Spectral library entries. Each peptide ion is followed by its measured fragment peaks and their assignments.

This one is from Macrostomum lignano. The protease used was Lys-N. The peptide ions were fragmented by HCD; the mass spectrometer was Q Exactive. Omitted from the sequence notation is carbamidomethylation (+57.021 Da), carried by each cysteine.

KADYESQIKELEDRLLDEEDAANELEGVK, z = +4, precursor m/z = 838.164
(102.056 101) [immonium E]
(129.103 999) [y_1-H2O]
(130.087 77) [y_1-NH3]
(136.076 83) [immonium Y]
(147.113 190) [y_1]
(155.118 45)
(183.113 34) [b_2-NH3]
(187.072 46) [int AD]
(200.140 41) [b_2]
(216.098 53) [int SQ]
(243.134 34) [int EL]
(244.093 50) [int NE]
(245.077 34) [int ED]
(246.181 42) [y_2]
(303.203 207) [y_3]
(315.166 56) [b_3]
(414.235 32) [y_4-H2O]
(432.246 99) [y_4]
(545.330 99) [y_5]
(596.797 59) [b_10²⁺]
(607.273 56) [b_5]
(674.373 68) [y_6]
(677.343 34)
(683.017 67) [b_17³⁺]
(726.366 45)
(769.048 33) [b_19³⁺]
(788.417 173) [y_7]
(801.713 53)
(805.338 35) [b_7-NH3]
(806.071 35)
(807.390 155) [b_20³⁺]
(822.363 104) [b_7]
(825.395 36)
(829.653 48)
(829.906 42)
(831.067 61) [b_21³⁺]
(833.659 37) [precursor-H2O⁴⁺]
(833.910 146) [precursor-NH3⁴⁺]
(834.160 220) [precursor-NH3⁴⁺+i]
(834.409 191) [precursor-NH3⁴⁺+2i]
(859.453 144) [y_8]
(893.094 47)
(901.458 48) [b_15-NH3²⁺]
(915.452 37)
(930.497 109) [y_9]
(935.448 133) [b_8]
(958.471 72) [y_17²⁺]
(1012.498 43) [y_26³⁺]
(1022.990 64) [y_18²⁺]
(1024.016 60) [b_17²⁺]
(1045.513 106) [y_10]
(1050.839 83) [y_27³⁺]
(1068.848 72)
(1074.517 141) [y_28³⁺]
(1079.531 108) [y_19²⁺]
(1089.037 37)
(1135.045 41) [y_20-H2O²⁺]
(1144.052 177) [y_20²⁺]
(1208.099 111) [y_21²⁺]
(1210.581 57) [b_20²⁺]
(1246.095 42) [b_21²⁺]
(1264.640 36) [y_22²⁺]
(1281.614 44) [b_22²⁺]
(1303.604 71) [y_12]
Chance of being right: 99%

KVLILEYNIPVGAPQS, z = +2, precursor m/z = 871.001
(101.072 32) [immonium Q]
(102.056 16) [immonium E]
(110.072 128)
(115.087 91)
(120.081 118)
(129.103 100)
(136.076 55) [immonium Y]
(159.092 26)
(169.098 21) [int AP]
(169.134 37) [int PV-CO]
(175.119 16)
(178.054 16)
(183.150 30)
(197.129 27) [int PV]
(197.165 33)
(198.124 83) [int PQ-CO]
(199.072 17)
(216.098 66) [y_2-H2O]
(217.083 55) [y_2-NH3]
(226.119 608) [int PQ]
(227.176 18) [int LI]
(228.135 16) [int NI]
(234.109 98) [y_2]
(243.134 18) [int LE]
(254.150 65) [int PVG]
(257.140 39)
(278.114 25) [int YN]
(279.134 22)
(285.135 52)
(297.193 35)
(313.151 87) [y_3-H2O]
(314.135 151) [y_3-NH3]
(325.187 102) [int NIP]
(331.162 999) [y_3]
(341.255 23) [b_3]
(354.179 17) [int GAPQ]
(391.198 16) [int YNI]
(402.199 34) [y_4]
(407.157 22) [int EYN]
(414.193 43)
(426.344 18) [a_4]
(432.204 21)
(454.340 42) [b_4]
(469.305 20) [int LILE]
(520.241 27) [int LEYN]
(550.301 19) [int PVGAPQ]
(567.424 32) [b_5]
(632.836 18)
(633.328 44)
(655.342 137) [y_7]
(665.436 16)
(696.469 36) [b_6]
(746.406 25)
(778.519 22)
(859.529 31) [b_7]
(860.487 17)
(956.552 21) [b_8-NH3]
(973.574 82) [b_8]
(1025.050 44)
(1058.662 23) [a_9]
(1086.659 141) [b_9]
(1164.106 35)
(1297.756 22)
(1410.839 47) [b_13]
Chance of being right: 99%

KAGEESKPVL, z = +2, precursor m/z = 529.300
(101.072 23)
(101.108 51) [a_1]
(102.056 38) [immonium E]
(110.072 96)
(115.087 26)
(116.071 30)
(120.081 36)
(129.066 28)
(129.103 999)
(132.102 26) [y_1]
(133.061 23)
(136.076 33)
(141.102 22)
(155.118 62)
(156.077 23)
(159.077 21)
(169.134 336)
(175.119 24)
(179.049 22)
(182.129 28) [b_2-H2O]
(183.113 48) [b_2-NH3]
(187.072 58)
(197.129 261)
(198.124 25)
(200.140 65) [b_2]
(210.253 26)
(215.139 28)
(216.135 148)
(231.171 40) [y_2]
(258.109 34) [int AGE]
(259.093 23)
(316.114 38) [int GEE]
(325.223 23) [int KPV]
(327.166 32) [int ESK-H2O]
(328.223 186) [y_3]
(345.177 28) [int ESK]
(386.204 38) [b_4]
(387.152 37) [int AGEE]
(403.147 50) [int GEES]
(405.212 38) [b_8-H2O²⁺]
(405.707 28) [b_8-NH3²⁺]
(406.221 28)
(414.217 86) [b_8²⁺]
(441.240 31)
(449.754 211)
(454.746 35) [b_9-H2O²⁺]
(456.174 23)
(456.319 30) [y_4]
(463.752 110) [b_9²⁺]
(472.757 39)
(474.183 40)
(506.296 22)
(515.247 52) [b_5]
(520.787 37) [precursor-NH3²⁺]
(531.241 24)
(543.351 28) [y_5]
(584.268 33) [b_6-H2O]
(602.279 112) [b_6]
(619.306 46)
(712.365 32) [b_7-H2O]
(730.375 243) [b_7]
(829.443 39)
(858.458 51) [y_8]
(929.496 62) [y_9]
Chance of being right: 99%